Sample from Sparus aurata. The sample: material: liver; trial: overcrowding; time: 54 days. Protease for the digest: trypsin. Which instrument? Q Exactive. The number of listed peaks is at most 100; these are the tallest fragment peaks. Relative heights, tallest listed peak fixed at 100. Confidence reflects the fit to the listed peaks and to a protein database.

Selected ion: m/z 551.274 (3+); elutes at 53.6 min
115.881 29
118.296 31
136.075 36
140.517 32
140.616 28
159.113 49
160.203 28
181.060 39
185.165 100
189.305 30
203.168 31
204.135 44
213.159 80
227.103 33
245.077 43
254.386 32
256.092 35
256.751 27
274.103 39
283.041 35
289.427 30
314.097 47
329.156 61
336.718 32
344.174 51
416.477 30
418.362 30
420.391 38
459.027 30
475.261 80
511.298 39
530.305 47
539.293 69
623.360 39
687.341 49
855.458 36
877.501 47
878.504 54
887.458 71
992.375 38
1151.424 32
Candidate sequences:
1. DESVGESAPHIANIGR [tentative, 60%]
Neutral mass: 1650.800 Da
Fragment assignments: 530.305 = y5+ | 877.501 = y8+ | 245.077 = b2+ | 314.097 = b3-H2O+